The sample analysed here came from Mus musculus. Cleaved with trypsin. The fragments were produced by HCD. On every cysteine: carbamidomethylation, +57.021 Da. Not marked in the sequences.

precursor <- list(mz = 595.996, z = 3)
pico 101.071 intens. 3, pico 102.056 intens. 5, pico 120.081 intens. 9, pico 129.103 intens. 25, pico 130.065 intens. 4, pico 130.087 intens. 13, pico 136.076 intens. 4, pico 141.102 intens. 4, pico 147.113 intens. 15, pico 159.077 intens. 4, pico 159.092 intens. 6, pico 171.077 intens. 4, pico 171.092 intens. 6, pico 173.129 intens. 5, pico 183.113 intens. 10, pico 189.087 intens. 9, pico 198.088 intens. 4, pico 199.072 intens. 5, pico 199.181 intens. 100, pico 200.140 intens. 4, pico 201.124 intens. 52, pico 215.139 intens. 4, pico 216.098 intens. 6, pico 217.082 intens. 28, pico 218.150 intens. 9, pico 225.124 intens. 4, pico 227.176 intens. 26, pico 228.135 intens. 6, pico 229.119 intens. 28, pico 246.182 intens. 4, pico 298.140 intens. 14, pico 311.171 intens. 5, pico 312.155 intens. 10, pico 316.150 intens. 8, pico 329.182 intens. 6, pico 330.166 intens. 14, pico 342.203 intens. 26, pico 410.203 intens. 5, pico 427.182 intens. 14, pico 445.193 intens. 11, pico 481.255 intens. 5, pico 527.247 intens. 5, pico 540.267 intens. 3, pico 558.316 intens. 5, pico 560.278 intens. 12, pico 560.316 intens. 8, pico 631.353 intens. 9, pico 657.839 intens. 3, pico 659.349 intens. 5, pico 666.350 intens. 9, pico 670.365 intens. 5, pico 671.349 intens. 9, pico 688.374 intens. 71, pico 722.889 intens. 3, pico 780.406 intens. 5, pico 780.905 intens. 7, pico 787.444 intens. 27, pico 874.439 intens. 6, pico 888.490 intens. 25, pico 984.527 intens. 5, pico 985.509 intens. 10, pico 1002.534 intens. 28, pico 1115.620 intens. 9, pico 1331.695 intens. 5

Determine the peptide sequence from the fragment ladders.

Neutral mass 1784.966 Da (precursor m/z 595.996, 3+).

In the y series, reading runs from the C-terminus and begins at water plus a proton (19.018):
y1 147.113: +128.095 = K
y2 218.150: +71.037 = A
y 560.316: +342.166 = maybe R + W; order not shown
y 631.353: +71.037 = A
y 688.374: +57.021 = G
y 787.444: +99.070 = V
y 888.490: +101.046 = T
y 1002.534: +114.044 = N
y 1115.620: +113.086 = L/I
y 1331.695: +216.075 = maybe D + T, or E + S; order not shown
Intact peptide (MH+) less the final y ion: 454.28 = an unresolved gap

Reading the b ions from the N-terminus, with a proton (1.007) as the start:
b2 227.176: +226.169 = perhaps L/I + L/I
b3 342.203: +115.027 = D

Joining the ladders at b 342.203 and y 1331.695: 113.08 = L/I

Partial sequence: (226.169 Da)DL(216.075 Da)LNTVGA(342.166 Da)AK. Each L may be isoleucine.

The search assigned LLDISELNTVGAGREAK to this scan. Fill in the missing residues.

LL accounts for the 226.169 gap (calc. 226.168).
SE accounts for the 216.075 gap (calc. 216.075).
GRE accounts for the 342.166 gap (calc. 342.165).
Peptide mass: 1784.963 Da (calculated).

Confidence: 99%
Interpreted peaks:
102.06,immonium E
129.10,y1-H2O
130.09,y1-NH3
147.11,y1
189.09,internal-SE-CO
198.09,internal-NT-H2O
199.07,internal-SE-H2O
199.18,a2
200.14,y2-H2O
201.12,y2-NH3
216.10,internal-NT
217.08,internal-SE
218.15,y2
227.18,b2
228.14,internal-LN
229.12,internal-LD
298.14,internal-DIS-H2O
316.15,internal-DIS
329.18,y3-H2O
330.17,y3-NH3
342.20,b3
445.19,internal-DISE
558.32,y11++
560.32,y5
631.35,y6
657.84,y13-NH3++
666.35,y13++
670.37,y7-H2O
688.37,y7
722.89,y14++
780.41,y15++
780.91,y15++ M+1
787.44,y8
888.49,y9
984.53,y10-H2O
985.51,y10-NH3
1002.53,y10
1115.62,y11
1331.70,y13